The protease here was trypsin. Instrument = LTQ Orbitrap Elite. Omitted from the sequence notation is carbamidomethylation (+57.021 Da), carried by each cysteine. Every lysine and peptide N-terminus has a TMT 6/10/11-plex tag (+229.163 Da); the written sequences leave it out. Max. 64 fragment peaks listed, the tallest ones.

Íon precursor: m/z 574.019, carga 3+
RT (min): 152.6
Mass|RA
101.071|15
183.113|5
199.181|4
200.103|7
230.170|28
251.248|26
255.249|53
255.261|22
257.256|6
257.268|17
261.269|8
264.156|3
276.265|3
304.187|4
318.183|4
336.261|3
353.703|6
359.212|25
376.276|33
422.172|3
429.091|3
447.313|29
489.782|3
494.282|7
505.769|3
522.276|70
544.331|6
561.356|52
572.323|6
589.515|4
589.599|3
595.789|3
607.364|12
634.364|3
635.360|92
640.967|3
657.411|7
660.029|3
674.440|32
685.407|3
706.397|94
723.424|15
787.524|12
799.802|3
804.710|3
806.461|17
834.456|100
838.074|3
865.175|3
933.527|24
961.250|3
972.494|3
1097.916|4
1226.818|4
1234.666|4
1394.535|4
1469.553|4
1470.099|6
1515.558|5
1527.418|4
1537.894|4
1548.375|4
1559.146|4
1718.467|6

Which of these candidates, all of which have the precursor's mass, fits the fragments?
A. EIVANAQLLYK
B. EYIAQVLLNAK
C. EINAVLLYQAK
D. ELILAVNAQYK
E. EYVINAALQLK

Best fit: B

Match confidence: 0.99
Ions assigned: 101.071 Q immonium | 200.103 internal-AQ | 230.170 tag ion | 359.212 b1 | 376.276 y1 | 447.313 y2 | 494.282 a2 | 522.276 b2 | 544.331 y3-17 | 561.356 y3 | 607.364 a3 | 635.360 b3 | 657.411 y4-17 | 674.440 y4 | 706.397 b4 | 787.524 y5 | 806.461 a5 | 834.456 b5 | 933.527 b6